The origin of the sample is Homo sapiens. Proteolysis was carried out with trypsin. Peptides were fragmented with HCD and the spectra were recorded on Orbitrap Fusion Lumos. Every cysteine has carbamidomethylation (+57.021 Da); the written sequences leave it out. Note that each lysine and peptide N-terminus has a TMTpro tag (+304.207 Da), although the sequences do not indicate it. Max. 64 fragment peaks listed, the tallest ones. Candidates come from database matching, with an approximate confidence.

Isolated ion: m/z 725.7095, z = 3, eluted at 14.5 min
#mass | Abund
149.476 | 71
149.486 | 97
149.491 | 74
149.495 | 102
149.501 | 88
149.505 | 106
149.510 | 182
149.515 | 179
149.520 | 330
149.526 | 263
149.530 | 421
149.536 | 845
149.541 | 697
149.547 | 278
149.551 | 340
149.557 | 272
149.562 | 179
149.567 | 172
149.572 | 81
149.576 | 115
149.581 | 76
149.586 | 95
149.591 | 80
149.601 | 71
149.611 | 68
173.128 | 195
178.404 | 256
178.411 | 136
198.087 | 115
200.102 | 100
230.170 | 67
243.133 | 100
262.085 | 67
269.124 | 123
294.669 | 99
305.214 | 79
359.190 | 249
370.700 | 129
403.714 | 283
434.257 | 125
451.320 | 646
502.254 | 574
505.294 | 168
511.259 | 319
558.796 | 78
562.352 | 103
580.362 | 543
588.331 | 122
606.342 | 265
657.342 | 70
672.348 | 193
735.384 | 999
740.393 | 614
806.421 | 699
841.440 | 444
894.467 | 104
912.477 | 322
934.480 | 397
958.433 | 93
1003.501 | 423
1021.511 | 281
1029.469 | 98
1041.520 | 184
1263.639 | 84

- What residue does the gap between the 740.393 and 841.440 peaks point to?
  The step is 101.047; threonine (T) has residue mass 101.048 and matches it.

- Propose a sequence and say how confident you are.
  * EATEAQSLEATCEK	secure

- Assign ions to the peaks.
  * 200.102 = internal-AQ
* 243.133 = internal-LE
* 262.085 = internal-TC
* 305.214 = intact tag
* 370.700 = y3²⁺
* 434.257 = b1
* 451.320 = y1
* 505.294 = b2
* 562.352 = y2-H2O
* 580.362 = y2
* 588.331 = b3-H2O
* 606.342 = b3
* 735.384 = b4
* 740.393 = y3
* 806.421 = b5
* 841.440 = y4
* 894.467 = y5-H2O
* 912.477 = y5
* 934.480 = b6
* 1003.501 = b7-H2O
* 1021.511 = b7
* 1041.520 = y6
* 1263.639 = b9

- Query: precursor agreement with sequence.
  A theoretical m/z of 725.7080 puts the error at +2.0 ppm.

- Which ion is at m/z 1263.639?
  m/z 1263.639 = b9; the first 9 residues (EATEAQSLE), charge 1+.

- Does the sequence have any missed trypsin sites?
  No site was missed.

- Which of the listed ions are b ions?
  b1, b2, b3, b4, b5, b6, b7 and b9.